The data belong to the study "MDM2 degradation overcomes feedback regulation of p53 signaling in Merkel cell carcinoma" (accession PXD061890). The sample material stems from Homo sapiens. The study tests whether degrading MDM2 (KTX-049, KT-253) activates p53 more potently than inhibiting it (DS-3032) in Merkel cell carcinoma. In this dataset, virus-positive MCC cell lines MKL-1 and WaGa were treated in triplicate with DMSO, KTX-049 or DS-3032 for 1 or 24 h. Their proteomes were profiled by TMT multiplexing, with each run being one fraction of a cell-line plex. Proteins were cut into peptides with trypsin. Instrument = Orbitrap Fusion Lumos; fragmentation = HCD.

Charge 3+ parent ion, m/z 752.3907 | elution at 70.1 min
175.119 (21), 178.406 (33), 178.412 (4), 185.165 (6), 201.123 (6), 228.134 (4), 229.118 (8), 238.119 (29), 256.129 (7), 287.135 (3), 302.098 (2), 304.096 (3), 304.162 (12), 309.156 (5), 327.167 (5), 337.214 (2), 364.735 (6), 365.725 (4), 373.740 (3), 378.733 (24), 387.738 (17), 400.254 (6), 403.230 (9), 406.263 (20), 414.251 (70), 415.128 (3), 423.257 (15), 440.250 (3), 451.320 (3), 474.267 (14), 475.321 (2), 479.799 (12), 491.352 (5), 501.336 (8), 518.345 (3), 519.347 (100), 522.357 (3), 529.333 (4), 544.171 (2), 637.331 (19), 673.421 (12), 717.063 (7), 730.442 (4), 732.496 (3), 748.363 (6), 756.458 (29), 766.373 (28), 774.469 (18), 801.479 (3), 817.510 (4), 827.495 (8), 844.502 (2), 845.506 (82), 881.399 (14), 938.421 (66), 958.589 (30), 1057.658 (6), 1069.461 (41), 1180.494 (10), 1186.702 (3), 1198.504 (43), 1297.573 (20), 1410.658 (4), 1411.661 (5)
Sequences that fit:
1. [+304.2071]-TIPGTALVEMGDEYAVER, secure, 99%
Modified residues: a TMTpro tag on the N-terminus; Formula: C92[13C]7H160N22[15N]2O33S; Calculated mass: 2254.1476 Da; Error: +1.2 ppm; Bond coverage: 16 of 17; Source protein: Heterogeneous nuclear ribonucleoprotein L-like (HNRNPLL, Q8WVV9); Species: Homo sapiens; Measured neutral mass: 2254.150 Da
Peak identities: y1 = 175.119, int. VE-CO = 201.123, int. VE = 229.118, int. PGT-H2O = 238.119, int. PGT = 256.129, y2-NH3 = 287.135, int. GDE = 302.098, int. MGD = 304.096, y2 = 304.162, int. PGTA = 327.167, y3 = 403.230, b1 = 406.263, int. PGTAL = 440.250, y4 = 474.267, a2 = 491.352, b2-H2O = 501.336, b2 = 519.347, y5 = 637.331, b4 = 673.421, y6-H2O = 748.363, b5-H2O = 756.458, y6 = 766.373, b5 = 774.469, a6 = 817.510, b6-H2O = 827.495, b6 = 845.506, y7 = 881.399, y8 = 938.421, b7 = 958.589, b8 = 1057.658, y9 = 1069.461, y10-H2O = 1180.494, b9 = 1186.702, y10 = 1198.504, y11 = 1297.573, y12 = 1410.658, y12 13C = 1411.661